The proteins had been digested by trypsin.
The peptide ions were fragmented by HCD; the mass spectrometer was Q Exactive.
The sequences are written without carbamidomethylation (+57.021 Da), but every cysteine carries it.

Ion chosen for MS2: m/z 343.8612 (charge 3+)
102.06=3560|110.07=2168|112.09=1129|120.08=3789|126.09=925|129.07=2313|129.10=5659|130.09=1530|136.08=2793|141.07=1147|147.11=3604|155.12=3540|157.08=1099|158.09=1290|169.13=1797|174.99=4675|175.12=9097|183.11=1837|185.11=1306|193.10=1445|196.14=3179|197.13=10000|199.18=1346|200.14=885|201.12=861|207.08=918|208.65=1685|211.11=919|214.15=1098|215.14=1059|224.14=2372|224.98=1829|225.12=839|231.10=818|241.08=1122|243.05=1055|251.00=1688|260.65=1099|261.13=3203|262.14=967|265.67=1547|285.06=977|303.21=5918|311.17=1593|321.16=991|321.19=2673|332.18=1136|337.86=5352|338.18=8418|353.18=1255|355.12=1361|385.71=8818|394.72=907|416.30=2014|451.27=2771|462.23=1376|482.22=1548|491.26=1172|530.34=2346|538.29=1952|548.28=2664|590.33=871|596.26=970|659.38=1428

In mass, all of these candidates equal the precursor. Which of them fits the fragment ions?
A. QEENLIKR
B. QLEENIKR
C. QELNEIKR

Option B: QLEENIKR. Compare the matched b and y ions: 4 for A, 8 for B and 5 for C.

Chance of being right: 99%
Peak annotations: 102.06 is Imm-E, 112.09 is Imm-R-NH3, 158.09 is y1-NH3, 175.12 is y1, 200.14 is y3-NH3^2, 208.65 is y3^2, 214.15 is a2, 224.14 is b2-H2O, 225.12 is b2-NH3, 265.67 is y4^2, 303.21 is y2, 321.19 is y5-H2O^2, 337.86 is precursor-H2O^3, 338.18 is precursor-NH3^3, 353.18 is b3-H2O, 385.71 is y6-H2O^2, 394.72 is y6^2, 416.30 is y3, 482.22 is b4-H2O, 530.34 is y4, 596.26 is b5-H2O, 659.38 is y5